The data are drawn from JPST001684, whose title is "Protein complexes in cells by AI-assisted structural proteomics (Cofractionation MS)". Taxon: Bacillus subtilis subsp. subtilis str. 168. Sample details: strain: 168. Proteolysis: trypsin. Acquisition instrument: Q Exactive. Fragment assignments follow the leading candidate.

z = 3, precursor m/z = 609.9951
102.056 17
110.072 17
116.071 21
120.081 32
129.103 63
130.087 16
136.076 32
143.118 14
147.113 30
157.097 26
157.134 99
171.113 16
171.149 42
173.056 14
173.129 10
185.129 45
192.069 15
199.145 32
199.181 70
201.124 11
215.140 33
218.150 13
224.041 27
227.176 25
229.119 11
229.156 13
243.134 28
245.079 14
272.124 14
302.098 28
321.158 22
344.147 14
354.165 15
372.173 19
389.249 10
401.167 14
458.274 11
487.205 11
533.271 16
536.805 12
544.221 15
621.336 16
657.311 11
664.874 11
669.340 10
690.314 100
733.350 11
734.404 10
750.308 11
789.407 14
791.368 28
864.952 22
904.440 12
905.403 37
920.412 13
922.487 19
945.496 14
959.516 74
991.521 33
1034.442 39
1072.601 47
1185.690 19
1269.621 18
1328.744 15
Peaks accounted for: y8+ (959.516), a2+ (129.103), y9+ (1072.601), y1+ (147.113), internal GDE (302.098), b2+ (157.097), y15++ (864.952), internal EVE[+14.0157] (372.173), y10+ (1185.690), imm E (102.056), y1-NH3+ (130.087), y11+ (1328.744), internal EVE[+14.0157]-H2O (354.165), internal DEV (344.147), b3+ (272.124), y6+ (789.407), b4+ (401.167), y9++ (536.805), internal DEVE[+14.0157] (487.205), y11++ (664.874), y3+ (389.249)
Assignment: VGDEVE[+14.0157]IIGLQE[+14.0157]ENKK
Chance of being right: 45%
Next best: VGDEVE[+14.0157]IIGLQEE[+14.0157]NKK [45%]
Protein's organism: Bacillus subtilis